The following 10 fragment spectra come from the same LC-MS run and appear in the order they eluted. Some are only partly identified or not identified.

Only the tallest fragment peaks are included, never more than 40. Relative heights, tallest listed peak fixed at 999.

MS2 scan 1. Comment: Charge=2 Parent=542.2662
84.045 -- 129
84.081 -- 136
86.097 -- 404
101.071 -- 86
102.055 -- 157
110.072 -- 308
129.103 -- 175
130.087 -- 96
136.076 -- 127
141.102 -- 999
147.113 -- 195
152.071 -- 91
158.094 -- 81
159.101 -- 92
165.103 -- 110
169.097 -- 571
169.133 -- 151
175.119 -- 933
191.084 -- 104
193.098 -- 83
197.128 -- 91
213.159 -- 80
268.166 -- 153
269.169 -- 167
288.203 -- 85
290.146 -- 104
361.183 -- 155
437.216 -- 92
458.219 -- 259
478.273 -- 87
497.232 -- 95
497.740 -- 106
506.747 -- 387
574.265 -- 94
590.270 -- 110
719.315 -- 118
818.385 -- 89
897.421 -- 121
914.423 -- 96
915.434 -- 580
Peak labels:
imm(E-H2O) 84.045
imm(E) 102.055
imm(H) 110.072
a(2)+ 141.102
y(1)-NH3+ 158.094
b(2)+ 169.097
int(PV-CO) 169.133
y(1)+ 175.119
int(PV) 197.128
y(2)+ 290.146
y(3)+ 437.216
y(7)++ 458.219
y(8)-H2O++ 497.740
y(8)++ 506.747
y(4)+ 590.270
y(5)+ 719.315
y(6)+ 818.385
y(7)-H2O+ 897.421
y(7)+ 915.434
Assignment: APPVEH(ox)FDR [moderate, 75%]; alternatively another sequence or form [very weak, 25%]

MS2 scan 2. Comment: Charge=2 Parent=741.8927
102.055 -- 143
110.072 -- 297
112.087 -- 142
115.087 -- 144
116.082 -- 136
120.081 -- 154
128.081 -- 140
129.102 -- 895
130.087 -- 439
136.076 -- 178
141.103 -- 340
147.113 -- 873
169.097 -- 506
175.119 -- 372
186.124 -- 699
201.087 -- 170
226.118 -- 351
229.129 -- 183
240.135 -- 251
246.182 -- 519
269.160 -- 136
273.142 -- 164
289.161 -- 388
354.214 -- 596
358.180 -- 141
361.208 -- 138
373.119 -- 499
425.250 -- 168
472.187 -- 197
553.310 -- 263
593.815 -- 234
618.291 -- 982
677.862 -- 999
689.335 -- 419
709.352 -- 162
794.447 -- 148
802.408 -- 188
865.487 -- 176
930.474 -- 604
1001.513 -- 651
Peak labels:
y(1)-H2O+ 129.102
y(1)-NH3+ 130.087
int(AP-CO) 141.103
y(1)+ 147.113
int(AP) 169.097
b(3)+ 226.118
int(APA) 240.135
y(2)+ 246.182
int(PAK(cam)) 354.214
y(3)+ 361.208
int(PC(cam)D) 373.119
int(APAK(cam)) 425.250
int(PC(cam)DV) 472.187
b(6)+ 553.310
y(11)++ 593.815
y(5)+ 618.291
y(13)++ 677.862
y(6)+ 689.335
b(9)+ 794.447
y(7)+ 802.408
b(10)+ 865.487
y(9)+ 930.474
y(10)+ 1001.513
Assignment: GAPAK(cam)AGAIAPC(cam)DVK [moderate, 75%]; alternatively another sequence or form [very weak, 25%]

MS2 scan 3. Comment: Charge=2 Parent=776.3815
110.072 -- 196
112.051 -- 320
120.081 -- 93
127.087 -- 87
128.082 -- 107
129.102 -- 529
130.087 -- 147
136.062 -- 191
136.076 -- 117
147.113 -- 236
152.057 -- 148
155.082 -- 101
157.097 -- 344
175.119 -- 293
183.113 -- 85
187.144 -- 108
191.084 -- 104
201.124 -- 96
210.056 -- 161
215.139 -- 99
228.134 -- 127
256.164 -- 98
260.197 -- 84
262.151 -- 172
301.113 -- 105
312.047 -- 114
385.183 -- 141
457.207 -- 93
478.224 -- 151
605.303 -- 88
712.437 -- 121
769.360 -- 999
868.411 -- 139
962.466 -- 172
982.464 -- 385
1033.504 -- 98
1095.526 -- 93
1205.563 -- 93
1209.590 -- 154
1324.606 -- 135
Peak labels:
imm(H) 110.072
a(2)+ 129.102
b(2)+ 157.097
y(1)+ 175.119
b(3)+ 228.134
y(2)+ 262.151
int(ADGG) 301.113
b(6)+ 457.207
y(4)+ 478.224
y(11)++ 605.303
y(6)+ 769.360
y(7)+ 868.411
y(8)+ 982.464
y(11)+ 1209.590
y(12)+ 1324.606
Assignment: GVADGGINVPH(cam)SESR [moderate, 75%]; alternatively another sequence or form [very weak, 25%]

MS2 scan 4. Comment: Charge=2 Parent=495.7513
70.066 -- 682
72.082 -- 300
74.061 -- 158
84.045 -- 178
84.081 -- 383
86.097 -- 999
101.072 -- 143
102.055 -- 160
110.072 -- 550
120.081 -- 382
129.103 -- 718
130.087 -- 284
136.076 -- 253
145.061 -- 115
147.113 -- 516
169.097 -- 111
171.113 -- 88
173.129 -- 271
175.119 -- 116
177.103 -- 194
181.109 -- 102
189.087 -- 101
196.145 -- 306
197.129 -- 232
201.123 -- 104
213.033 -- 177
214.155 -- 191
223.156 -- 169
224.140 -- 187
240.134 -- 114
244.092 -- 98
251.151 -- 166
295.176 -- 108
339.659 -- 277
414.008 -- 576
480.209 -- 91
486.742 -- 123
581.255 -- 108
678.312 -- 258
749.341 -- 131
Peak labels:
imm(P) 70.066
imm(T) 74.061
imm(Q-NH3) 84.045
imm(K-NH3) 84.081
imm(L/I) 86.097
a(1)+ 101.072
y(1)-H2O+ 129.103
y(1)-NH3+ 130.087
y(1)+ 147.113
int(AP) 169.097
a(2)+ 214.155
b(2)-H2O+ 224.140
b(3)-H2O+ 295.176
y(5)++ 339.659
y(3)+ 480.209
precursor-H2O++ 486.742
y(4)+ 581.255
y(5)+ 678.312
y(6)+ 749.341
Assignment: QLAPTW(diox)DK [strong, 90%]
Mass error: +6.3 ppm | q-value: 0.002

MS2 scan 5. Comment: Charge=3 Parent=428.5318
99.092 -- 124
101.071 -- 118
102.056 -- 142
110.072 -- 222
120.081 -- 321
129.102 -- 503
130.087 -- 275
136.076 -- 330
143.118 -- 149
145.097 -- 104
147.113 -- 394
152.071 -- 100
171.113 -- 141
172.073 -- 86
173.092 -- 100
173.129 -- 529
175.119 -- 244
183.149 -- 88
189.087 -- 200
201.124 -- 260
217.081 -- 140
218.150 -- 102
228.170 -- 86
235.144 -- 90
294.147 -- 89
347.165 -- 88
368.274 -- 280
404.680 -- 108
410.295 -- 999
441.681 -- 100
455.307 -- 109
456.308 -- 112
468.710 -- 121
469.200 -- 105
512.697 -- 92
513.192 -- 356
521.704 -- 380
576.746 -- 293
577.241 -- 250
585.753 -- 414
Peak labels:
imm(E) 102.056
y(1)-H2O+ 129.102
y(1)-NH3+ 130.087
y(1)+ 147.113
a(2)+ 173.129
b(2)+ 201.124
y(7)-NH3++ 404.680
y(8)-H2O++ 468.710
y(8)-NH3++ 469.200
y(10)-H2O++ 576.746
y(10)-NH3++ 577.241
y(10)++ 585.753
Assignment: LSEEDNAILNK plus a calcium ion in place of two protons (+37.947 Da), site not determined [weak, 40%]; alternatively another sequence or form [weak, 60%]

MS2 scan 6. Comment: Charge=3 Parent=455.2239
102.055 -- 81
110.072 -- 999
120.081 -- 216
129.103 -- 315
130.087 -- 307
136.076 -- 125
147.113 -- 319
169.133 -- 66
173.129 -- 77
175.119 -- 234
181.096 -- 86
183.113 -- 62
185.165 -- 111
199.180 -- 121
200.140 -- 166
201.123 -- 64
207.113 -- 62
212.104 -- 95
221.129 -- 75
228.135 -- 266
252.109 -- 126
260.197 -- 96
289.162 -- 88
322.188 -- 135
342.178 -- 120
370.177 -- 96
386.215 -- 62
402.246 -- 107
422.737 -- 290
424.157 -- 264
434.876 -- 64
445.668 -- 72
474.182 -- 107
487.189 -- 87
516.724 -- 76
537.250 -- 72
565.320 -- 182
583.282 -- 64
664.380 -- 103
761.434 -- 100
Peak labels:
imm(H) 110.072
y(1)-H2O+ 129.103
y(1)-NH3+ 130.087
y(1)+ 147.113
b(2)+ 252.109
y(2)+ 260.197
b(4)+ 424.157
b(8)++ 445.668
b(9)-H2O++ 487.189
Assignment: HNGDLTVDTIIK with a calcium ion in place of two protons (+37.947 Da); the site is not settled [strong, 90%]

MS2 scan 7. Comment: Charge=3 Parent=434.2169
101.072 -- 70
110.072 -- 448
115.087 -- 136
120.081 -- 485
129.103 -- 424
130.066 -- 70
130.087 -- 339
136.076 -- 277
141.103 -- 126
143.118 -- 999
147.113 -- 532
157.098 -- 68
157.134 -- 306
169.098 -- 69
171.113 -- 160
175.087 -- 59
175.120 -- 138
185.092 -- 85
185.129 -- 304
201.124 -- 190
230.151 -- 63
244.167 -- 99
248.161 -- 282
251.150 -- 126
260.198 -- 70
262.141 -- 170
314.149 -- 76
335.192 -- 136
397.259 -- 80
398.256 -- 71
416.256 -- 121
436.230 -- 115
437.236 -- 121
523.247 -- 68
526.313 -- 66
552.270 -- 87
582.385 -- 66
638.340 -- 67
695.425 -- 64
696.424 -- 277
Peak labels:
imm(H) 110.072
y(1)-H2O+ 129.103
y(1)-NH3+ 130.087
y(1)+ 147.113
a(2)+ 157.134
b(2)+ 185.129
y(2)+ 262.141
y(8)++ 523.247
Assignment: LAAPSHWM(diox)LDK [very weak, 25%]; alternatively LAAPSHW(diox)MLDK [very weak, 15%]; alternatively another sequence or form [weak, 60%]

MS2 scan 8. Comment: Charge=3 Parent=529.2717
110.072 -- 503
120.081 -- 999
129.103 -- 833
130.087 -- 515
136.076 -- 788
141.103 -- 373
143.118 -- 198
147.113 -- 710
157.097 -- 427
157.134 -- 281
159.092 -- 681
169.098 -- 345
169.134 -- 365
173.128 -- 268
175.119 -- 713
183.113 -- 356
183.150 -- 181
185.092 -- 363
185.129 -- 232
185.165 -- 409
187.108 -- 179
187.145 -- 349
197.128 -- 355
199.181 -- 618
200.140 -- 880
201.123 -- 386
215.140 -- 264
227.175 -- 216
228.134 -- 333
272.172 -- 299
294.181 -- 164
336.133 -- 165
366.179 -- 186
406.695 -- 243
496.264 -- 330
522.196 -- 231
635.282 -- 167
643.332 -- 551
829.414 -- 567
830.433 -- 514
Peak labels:
imm(F) 120.081
y(1)-H2O+ 129.103
y(1)-NH3+ 130.087
imm(Y) 136.076
y(1)+ 147.113
a(2)+ 157.097
b(2)+ 185.092
y(2)+ 294.181
Assignment: SPVIDC(cam)TK(cm)LGYFK [very weak, 35%]; alternatively another sequence or form [moderate, 65%]

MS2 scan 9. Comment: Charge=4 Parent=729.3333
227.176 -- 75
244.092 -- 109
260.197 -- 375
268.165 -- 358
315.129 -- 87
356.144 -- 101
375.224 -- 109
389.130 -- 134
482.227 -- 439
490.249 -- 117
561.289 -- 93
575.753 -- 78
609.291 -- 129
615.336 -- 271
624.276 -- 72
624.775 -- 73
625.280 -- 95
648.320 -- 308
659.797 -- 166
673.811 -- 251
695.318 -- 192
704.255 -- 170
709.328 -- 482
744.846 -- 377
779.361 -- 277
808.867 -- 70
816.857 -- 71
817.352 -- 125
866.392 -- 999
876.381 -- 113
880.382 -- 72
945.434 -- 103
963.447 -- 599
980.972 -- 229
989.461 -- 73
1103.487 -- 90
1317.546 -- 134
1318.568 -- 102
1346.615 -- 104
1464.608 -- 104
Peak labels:
int(DQ) 244.092
y(2)+ 260.197
int(AAGD) 315.129
y(3)+ 375.224
int(SADD) 389.130
y(9)++ 482.227
y(4)+ 490.249
y(5)+ 561.289
y(6)+ 648.320
y(7)+ 779.361
y(8)+ 866.392
y(9)-H2O+ 945.434
y(9)+ 963.447
Assignment: VC(cam)VFGDQHH(ox)LDEAAAGDIPSMSADDLK [very weak, 15%]; alternatively VC(cam)VFGDQH(ox)HLDEAAAGDIPSMSADDLK [very weak, 15%]; alternatively another sequence or form [moderate, 70%]

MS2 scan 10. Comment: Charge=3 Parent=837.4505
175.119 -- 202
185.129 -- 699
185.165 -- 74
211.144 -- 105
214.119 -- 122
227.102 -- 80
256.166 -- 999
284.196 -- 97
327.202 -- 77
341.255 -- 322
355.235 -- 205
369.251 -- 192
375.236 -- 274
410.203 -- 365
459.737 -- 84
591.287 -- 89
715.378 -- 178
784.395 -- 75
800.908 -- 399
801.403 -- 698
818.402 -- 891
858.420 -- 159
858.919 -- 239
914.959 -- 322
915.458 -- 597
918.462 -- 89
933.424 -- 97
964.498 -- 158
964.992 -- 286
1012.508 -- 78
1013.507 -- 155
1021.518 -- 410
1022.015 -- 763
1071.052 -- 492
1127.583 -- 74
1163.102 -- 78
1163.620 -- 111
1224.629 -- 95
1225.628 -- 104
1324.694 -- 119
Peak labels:
y(1)+ 175.119
b(2)+ 185.129
int(VN) 214.119
b(3)+ 256.166
int(AIV) 284.196
int(IVN) 327.202
a(4)+ 341.255
int(AAIV) 355.235
b(4)+ 369.251
y(3)+ 375.236
y(13)++ 715.378
y(15)++ 800.908
y(15)++ 13C 801.403
y(8)+ 818.402
y(16)++ 858.420
y(16)++ 13C 858.919
y(17)++ 914.959
y(17)++ 13C 915.458
y(9)+ 933.424
y(18)++ 964.498
y(18)++ 13C 964.992
y(19)-H2O++ 1012.508
y(19)++ 1021.518
y(19)++ 13C 1022.015
y(20)++ 1071.052
y(22)++ 1163.102
Assignment: LAAIVNVIDGNRVQIDGPSSDVTR selected as M+1 [strong, 85%]; alternatively another sequence or form [very weak, 15%]

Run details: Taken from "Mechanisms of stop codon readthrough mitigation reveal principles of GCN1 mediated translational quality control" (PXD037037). The study's record names Caenorhabditis elegans and Homo sapiens. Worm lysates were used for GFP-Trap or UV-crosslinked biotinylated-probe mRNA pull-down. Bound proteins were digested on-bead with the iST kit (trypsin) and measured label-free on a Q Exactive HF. The enzyme used for digestion was trypsin. The instrument in this experiment was Q Exactive HF; ions were fragmented by HCD.